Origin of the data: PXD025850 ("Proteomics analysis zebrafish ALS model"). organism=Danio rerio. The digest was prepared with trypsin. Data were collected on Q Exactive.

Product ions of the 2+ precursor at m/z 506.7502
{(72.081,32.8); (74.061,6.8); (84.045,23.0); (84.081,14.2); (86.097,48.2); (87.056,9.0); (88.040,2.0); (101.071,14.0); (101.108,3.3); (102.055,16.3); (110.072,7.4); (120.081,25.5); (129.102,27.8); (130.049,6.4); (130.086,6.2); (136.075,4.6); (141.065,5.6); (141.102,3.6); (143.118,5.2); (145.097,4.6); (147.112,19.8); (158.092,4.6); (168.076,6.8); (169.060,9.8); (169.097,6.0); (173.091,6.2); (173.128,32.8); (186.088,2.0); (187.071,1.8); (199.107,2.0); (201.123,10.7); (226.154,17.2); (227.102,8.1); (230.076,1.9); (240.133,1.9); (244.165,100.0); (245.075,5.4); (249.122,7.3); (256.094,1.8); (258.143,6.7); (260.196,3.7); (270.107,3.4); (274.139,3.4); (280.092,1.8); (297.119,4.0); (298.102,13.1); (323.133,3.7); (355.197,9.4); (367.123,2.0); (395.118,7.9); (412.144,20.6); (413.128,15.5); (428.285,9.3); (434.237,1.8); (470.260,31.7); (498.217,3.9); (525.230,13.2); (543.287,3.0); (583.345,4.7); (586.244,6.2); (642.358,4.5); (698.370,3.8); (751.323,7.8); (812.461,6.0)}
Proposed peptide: QGEDIPEPK (0.99)
Formula: C43H69N11O17
Error: -1.4 ppm
Matched intensity: 65%
Cleavages seen: 6 of 8
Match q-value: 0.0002
Protein match: Myomesin 2a (myom2a, E7EYE1)
Location: 1414-1422
Species: Danio rerio
Precursor neutral mass: 1011.486 Da
Order not shown by the fragments: Q1-G2, P6-E7
Peaks accounted for: immonium E-H2O at 84.045; immonium K-NH3 at 84.081; immonium L/I at 86.097; immonium D at 88.040; a1 at 101.071; immonium K at 101.108; immonium E at 102.055; y1-H2O at 129.102; y1-NH3 at 130.086; y1 at 147.112; a2 at 158.092; b2-H2O at 168.076; b2-NH3 at 169.060; b2 at 186.088; int(GE) at 187.071; int(PE-CO) at 199.107; y2-H2O at 226.154; int(PE) at 227.102; y2 at 244.165; int(ED) at 245.075; b3-H2O at 297.119; b3-NH3 at 298.102; y3-H2O at 355.197; b4-H2O at 412.144; b4-NH3 at 413.128; y4 at 470.260; b5-H2O at 525.230; y5 at 583.345; y6 at 698.370; b7-H2O at 751.323